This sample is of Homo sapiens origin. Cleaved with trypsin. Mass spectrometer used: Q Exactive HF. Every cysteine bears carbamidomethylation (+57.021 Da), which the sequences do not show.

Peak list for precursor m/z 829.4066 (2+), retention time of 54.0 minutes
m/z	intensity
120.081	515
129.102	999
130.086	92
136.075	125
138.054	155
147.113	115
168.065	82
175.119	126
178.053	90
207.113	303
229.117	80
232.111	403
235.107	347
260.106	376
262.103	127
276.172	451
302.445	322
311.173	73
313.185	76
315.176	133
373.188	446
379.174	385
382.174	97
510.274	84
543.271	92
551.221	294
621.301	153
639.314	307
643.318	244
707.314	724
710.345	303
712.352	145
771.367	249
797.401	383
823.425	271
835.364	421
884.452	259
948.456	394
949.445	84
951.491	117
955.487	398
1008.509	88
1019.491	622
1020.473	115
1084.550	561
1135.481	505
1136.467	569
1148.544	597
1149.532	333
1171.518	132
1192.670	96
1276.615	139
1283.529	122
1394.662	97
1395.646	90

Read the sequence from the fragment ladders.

The precursor's neutral mass is 1656.799 Da, given m/z 829.4066 and charge 2+.

y ladder, starting at 19.018 for water plus a proton, read from the C-terminus:
y1 175.119: +156.101 = R
y3 379.174: +204.055 = tentatively G + M(+15.99), order unknown
y5 551.221: +172.047 = tentatively D + G, order unknown
y 707.314: +156.093 = tentatively R, or G + V, order unknown
y 835.364: +128.050 = Q
y 948.456: +113.092 = L/I
y 1019.491: +71.035 = A
y 1148.544: +129.053 = E
From the last y ion up to MH+: 509.26 = an unassigned stretch

From a start of one proton (1.007), the b ions read from the N-terminal end:
b2 235.107: +234.100 = tentatively A + Y, or F + S, or H + P, order unknown
b3 382.174: +147.067 = F
b4 510.274: +128.100 = K
b5 639.314: +129.040 = E
b6 710.345: +71.031 = A
b7 823.425: +113.080 = L/I
b8 951.491: +128.066 = Q
b9 1008.509: +57.018 = G

The complement of y 551.221 lies 99.08 from b 1008.509: V

Partial sequence: <gap 234.100>FKEALQGV<gap 172.047><gap 204.055>R. L = Leu or Ile.

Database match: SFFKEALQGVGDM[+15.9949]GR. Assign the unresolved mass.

234.100 Da is SF, whose residues add up to 234.100.
172.047 Da is GD, whose residues add up to 172.048.
204.055 Da is M[+15.9949]G, whose residues add up to 204.057.
Calculated mass 1656.793 Da; observed 1656.799 Da.

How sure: 99%
Annotation:
- y_1, 175.119
- y_3, 379.174
- y_5, 551.221
- y_7, 707.314
- y_8, 835.364
- y_9, 948.456
- y_10, 1019.491
- y_11, 1148.544
- y_12, 1276.615
- y_13++, 712.352
- b_2, 235.107
- b_3, 382.174
- b_4, 510.274
- b_5, 639.314
- b_6, 710.345
- b_7, 823.425
- b_8, 951.491
- b_9, 1008.509
- y_3-CH4SO, 315.176
- y_7-CH4SO, 643.318
- y_9-CH4SO, 884.452
- y_10-CH4SO, 955.487
- b_5-H2O, 621.301
- a_2, 207.113
- parent-CH4SO++, 797.401
- internal-FK, 276.172
- internal-ALQ, 313.185
- immonium F, 120.081